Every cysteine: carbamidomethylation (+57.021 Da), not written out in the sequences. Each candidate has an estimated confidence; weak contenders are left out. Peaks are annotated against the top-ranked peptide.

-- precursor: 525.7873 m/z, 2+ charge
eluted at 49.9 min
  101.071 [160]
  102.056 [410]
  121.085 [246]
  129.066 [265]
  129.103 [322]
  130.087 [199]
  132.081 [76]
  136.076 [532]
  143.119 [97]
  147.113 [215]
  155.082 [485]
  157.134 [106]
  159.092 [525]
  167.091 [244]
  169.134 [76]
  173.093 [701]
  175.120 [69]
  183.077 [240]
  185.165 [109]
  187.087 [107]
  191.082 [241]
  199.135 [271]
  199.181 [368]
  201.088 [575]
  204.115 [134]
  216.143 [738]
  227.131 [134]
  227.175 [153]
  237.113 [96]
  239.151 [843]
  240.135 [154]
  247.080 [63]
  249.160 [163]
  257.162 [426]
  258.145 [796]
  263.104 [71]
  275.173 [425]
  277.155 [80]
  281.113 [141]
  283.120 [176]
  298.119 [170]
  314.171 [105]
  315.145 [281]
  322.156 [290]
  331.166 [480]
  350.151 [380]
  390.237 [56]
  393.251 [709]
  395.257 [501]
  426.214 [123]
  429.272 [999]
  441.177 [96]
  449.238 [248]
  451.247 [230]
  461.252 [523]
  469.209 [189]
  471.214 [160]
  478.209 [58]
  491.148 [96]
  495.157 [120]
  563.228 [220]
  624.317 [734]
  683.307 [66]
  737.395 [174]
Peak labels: y(1) +K at 147.113 | y(2) +Q at 275.173 | y(3) +W at 461.252 | y(4) +Y at 624.317 | y(5) +I at 737.395 | b(2) +EA at 201.088 | b(3) +L at 314.171 | y(1)-H2O at 129.103 | y(1)-NH3 at 130.087 | y(2)-H2O at 257.162 | y(2)-NH3 at 258.145 | b(2)-H2O at 183.077 | a(1) at 102.056 | a(2) at 173.093 | LIY internal at 390.237 | YWQ internal at 478.209 | immonium Q at 101.071 | immonium Y at 136.076 | immonium W at 159.092
Possible peptides: {"EALIYWQK": "very strong, 99%"}
Modifications: none | Chemical formula: C51H75N11O13 | Theoretical neutral mass: 1049.5546 Da | Matched intensity: 39% | Bonds covered: 6 of 7 | Order not fixed by the main ion series: E1-A2

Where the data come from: Experimental condition: organism: Treponema sp. T19; material: cell pellet. For digestion, trypsin was used. The peptides were measured on Q Exactive.